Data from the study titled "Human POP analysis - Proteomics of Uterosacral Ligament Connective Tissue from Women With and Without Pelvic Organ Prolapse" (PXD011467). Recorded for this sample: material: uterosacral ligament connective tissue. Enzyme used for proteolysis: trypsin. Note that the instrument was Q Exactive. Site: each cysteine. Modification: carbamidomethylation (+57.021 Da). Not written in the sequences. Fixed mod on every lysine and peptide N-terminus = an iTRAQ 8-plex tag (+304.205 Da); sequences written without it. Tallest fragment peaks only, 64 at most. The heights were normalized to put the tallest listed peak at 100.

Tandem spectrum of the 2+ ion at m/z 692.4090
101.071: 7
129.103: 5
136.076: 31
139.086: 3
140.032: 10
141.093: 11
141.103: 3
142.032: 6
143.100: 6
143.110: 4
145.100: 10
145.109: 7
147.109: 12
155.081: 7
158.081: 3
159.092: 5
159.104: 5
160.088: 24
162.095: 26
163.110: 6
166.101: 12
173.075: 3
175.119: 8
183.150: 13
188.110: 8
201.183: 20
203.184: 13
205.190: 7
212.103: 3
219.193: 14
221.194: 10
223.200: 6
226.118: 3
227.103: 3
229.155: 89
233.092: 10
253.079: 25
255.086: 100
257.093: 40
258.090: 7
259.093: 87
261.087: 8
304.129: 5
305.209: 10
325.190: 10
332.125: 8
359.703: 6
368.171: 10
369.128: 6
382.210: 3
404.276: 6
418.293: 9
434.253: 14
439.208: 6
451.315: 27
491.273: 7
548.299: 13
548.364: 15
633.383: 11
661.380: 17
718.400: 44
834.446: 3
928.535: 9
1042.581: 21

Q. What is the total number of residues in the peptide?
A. 11 residues in total.

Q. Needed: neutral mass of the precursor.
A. Neutral mass = 2 × (m/z − 1.00728) = 1382.803 Da.

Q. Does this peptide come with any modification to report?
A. Negative.

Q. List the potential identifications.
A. {"EGGLGPLNIPL": "99%"}

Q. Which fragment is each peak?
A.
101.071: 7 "?"
129.103: 5 "?"
136.076: 31 "?"
139.086: 3 "?"
140.032: 10 "?"
141.093: 11 "?"
141.103: 3 "?"
142.032: 6 "?"
143.100: 6 "?"
143.110: 4 "?"
145.100: 10 "?"
145.109: 7 "?"
147.109: 12 "?"
155.081: 7 "?"
158.081: 3 "?"
159.092: 5 "?"
159.104: 5 "?"
160.088: 24 "?"
162.095: 26 "?"
163.110: 6 "?"
166.101: 12 "?"
173.075: 3 "?"
175.119: 8 "?"
183.150: 13 "?"
188.110: 8 "?"
201.183: 20 "?"
203.184: 13 "?"
205.190: 7 "?"
212.103: 3 "?"
219.193: 14 "?"
221.194: 10 "?"
223.200: 6 "?"
226.118: 3 "?"
227.103: 3 "?"
229.155: 89 "y2"
233.092: 10 "?"
253.079: 25 "?"
255.086: 100 "?"
257.093: 40 "?"
258.090: 7 "?"
259.093: 87 "?"
261.087: 8 "?"
304.129: 5 "?"
305.209: 10 "whole tag"
325.190: 10 "?"
332.125: 8 "?"
359.703: 6 "?"
368.171: 10 "?"
369.128: 6 "?"
382.210: 3 "int(GPLN)"
404.276: 6 "?"
418.293: 9 "?"
434.253: 14 "b1"
439.208: 6 "?"
451.315: 27 "?"
491.273: 7 "b2"
548.299: 13 "b3"
548.364: 15 "?"
633.383: 11 "a4"
661.380: 17 "b4"
718.400: 44 "b5"
834.446: 3 "?"
928.535: 9 "b7"
1042.581: 21 "b8"

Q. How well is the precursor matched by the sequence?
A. Theory gives m/z 692.4111; the error is then -3.0 ppm.

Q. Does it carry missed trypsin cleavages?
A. Missed sites: 0.

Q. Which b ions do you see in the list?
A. b1, b2, b3, b4, b5, b7 and b8.